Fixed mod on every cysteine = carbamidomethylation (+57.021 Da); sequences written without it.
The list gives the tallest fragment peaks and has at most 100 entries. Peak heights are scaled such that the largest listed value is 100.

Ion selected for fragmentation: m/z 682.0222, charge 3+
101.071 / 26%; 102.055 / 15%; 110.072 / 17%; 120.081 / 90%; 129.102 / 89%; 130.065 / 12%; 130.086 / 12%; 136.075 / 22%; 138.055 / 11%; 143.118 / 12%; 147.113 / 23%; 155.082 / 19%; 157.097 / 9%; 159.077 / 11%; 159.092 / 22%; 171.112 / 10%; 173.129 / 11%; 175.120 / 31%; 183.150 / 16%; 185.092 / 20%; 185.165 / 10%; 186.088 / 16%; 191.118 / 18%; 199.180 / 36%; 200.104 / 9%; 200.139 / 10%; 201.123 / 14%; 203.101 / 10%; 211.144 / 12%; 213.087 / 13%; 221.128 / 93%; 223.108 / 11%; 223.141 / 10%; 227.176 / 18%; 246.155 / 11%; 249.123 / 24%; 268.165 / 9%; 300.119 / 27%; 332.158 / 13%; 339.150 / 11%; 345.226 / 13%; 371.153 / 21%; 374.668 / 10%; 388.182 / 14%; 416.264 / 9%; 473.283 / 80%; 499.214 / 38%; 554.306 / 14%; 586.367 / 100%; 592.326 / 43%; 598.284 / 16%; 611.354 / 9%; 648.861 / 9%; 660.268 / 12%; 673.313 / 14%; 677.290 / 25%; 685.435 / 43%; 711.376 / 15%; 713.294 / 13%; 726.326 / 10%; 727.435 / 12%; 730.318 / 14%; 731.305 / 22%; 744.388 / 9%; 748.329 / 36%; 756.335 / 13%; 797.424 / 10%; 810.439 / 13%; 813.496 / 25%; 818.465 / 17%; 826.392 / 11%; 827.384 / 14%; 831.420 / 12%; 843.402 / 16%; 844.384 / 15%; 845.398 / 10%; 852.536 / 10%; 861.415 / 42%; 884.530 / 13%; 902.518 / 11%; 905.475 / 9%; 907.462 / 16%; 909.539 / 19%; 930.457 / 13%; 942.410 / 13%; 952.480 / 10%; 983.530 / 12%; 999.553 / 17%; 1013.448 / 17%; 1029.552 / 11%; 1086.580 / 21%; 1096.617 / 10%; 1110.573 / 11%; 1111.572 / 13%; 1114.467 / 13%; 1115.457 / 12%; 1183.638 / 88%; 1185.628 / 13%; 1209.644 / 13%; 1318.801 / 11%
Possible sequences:
1. AM(ox)ATTNAALPSDAQVIGAVAR	99%
Elemental formula: C85H146N26O30S
Calculated mass: 2043.0419 Da
Mass error: +1.4 ppm
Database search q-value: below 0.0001
Order taken from the database: A1-A7
Ions assigned: {"immonium Q": 101.071, "b2-64": 155.082, "y1": 175.120, "y2": 246.155, "internal PSD": 300.119, "y3": 345.226, "internal PSDA": 371.153, "internal ATTN": 388.182, "y4": 416.264, "y5": 473.283, "internal PSDAQ": 499.214, "y6": 586.367, "y12(2+)": 592.326, "internal PSDAQV": 598.284, "y13(2+)": 648.861, "b7-17": 660.268, "b7": 677.290, "y7": 685.435, "b8-18": 730.318, "b8-17": 731.305, "b8": 748.329, "y8": 813.496, "b9-18": 843.402, "b9-17": 844.384, "b9": 861.415, "y9": 884.530, "y10": 999.553, "y11": 1086.580, "y12": 1183.638}

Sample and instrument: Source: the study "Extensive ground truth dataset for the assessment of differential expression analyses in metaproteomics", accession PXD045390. Proteolysis was carried out with trypsin. The instrument in this experiment was Orbitrap Exploris 480; ions were fragmented by HCD.